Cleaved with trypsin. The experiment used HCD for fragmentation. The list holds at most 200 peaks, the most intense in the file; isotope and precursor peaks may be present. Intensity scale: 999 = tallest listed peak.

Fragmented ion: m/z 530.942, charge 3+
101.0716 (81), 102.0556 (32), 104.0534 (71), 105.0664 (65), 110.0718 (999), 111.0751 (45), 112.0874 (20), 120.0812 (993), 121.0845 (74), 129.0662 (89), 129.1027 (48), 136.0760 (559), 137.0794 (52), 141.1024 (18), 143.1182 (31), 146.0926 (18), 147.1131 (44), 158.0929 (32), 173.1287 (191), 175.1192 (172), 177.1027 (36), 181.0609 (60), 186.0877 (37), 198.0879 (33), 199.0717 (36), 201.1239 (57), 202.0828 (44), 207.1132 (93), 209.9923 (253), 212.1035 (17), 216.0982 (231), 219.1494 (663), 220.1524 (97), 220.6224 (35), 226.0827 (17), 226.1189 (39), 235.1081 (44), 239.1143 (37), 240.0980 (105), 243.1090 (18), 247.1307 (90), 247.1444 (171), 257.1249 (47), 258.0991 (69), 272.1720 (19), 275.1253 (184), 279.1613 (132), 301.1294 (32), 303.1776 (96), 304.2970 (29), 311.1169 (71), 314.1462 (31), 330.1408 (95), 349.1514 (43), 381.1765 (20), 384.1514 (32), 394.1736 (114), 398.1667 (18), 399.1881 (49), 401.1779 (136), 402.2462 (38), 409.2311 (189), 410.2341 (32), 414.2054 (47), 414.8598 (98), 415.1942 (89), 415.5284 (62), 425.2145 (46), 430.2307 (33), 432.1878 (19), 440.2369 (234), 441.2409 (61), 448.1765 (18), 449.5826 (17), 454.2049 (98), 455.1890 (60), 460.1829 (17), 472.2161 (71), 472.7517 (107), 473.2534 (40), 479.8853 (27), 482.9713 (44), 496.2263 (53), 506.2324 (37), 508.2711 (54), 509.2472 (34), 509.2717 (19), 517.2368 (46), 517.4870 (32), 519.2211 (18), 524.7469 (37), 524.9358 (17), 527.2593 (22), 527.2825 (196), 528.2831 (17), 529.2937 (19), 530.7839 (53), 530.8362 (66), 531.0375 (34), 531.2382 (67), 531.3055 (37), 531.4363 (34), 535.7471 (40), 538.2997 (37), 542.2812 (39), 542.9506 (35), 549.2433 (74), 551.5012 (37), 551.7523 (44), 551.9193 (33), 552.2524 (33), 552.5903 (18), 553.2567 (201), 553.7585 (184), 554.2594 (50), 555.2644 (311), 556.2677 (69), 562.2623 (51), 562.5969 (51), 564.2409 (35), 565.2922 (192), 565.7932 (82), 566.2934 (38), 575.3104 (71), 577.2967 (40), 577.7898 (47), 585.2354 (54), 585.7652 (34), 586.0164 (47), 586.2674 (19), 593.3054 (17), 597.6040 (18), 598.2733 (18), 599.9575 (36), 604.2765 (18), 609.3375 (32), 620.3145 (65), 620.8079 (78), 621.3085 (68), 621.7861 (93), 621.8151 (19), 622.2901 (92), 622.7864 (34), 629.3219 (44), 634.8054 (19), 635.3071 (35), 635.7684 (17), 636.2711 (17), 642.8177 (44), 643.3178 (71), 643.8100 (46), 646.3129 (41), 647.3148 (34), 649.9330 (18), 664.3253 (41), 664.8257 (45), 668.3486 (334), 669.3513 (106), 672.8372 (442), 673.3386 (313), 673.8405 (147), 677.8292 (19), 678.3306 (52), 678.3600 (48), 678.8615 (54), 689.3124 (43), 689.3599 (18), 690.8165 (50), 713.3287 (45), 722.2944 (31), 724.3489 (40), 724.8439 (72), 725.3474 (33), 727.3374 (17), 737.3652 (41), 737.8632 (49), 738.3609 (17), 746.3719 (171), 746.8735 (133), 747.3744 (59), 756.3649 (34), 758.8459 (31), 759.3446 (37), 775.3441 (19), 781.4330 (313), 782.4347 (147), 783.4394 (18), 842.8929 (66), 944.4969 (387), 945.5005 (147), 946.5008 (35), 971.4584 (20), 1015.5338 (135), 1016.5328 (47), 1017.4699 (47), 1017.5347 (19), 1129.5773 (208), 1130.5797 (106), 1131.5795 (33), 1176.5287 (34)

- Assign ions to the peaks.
  175.1192 y1, 303.1776 y2, 440.2369 y3, 220.6224 y3++, 555.2644 y4, 668.3486 y5, 781.4330 y6, 944.4969 y7, 472.7517 y7++, 1015.5338 y8, 508.2711 y8++, 1129.5773 y9, 565.2922 y9++, 629.3219 y10++, 672.8372 y11++, 746.3719 y12++, 247.1444 b2, 158.0929 y1-NH3, 620.3145 y10-H2O++, 620.8079 y10-NH3++, 664.3253 y11-NH3++, 737.3652 y12-H2O++, 737.8632 y12-NH3++, 219.1494 a2, 524.9358 p-H2O+++, 186.0877 int NA, 198.0879 int SQ-H2O, 207.1132 int FS-CO, 216.0982 int SQ, 235.1081 int FS, 243.1090 int QN, 314.1462 int QNA, 330.1408 int SQN, 349.1514 int NAY, 401.1779 int SQNA, 101.0716 immonium Q, 110.0718 immonium H, 112.0874 immonium R-NH3, 120.0812 immonium F, 136.0760 immonium Y, 111.0751 immonium H isotope, 121.0845 immonium F isotope, 137.0794 immonium Y isotope, 220.1524 a2 isotope, 441.2409 y3 isotope, 473.2534 y7++ isotope, 556.2677 y4 isotope, 565.7932 y9++ isotope, 566.2934 y9++ 2nd isotope, 621.3085 y10-NH3++ isotope, 621.8151 y10-NH3++ 2nd isotope, 664.8257 y11-NH3++ isotope, 669.3513 y5 isotope, 673.3386 y11++ isotope, 673.8405 y11++ 2nd isotope, 738.3609 y12-NH3++ isotope, 746.8735 y12++ isotope, 747.3744 y12++ 2nd isotope, 782.4347 y6 isotope, 783.4394 y6 2nd isotope, 945.5005 y7 isotope, 946.5008 y7 2nd isotope, 1016.5328 y8 isotope, 1017.5347 y8 2nd isotope, 1130.5797 y9 isotope, 1131.5795 y9 2nd isotope

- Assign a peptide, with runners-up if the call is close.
  VFSQNAYLIDHQR
Conf.: firm, 99%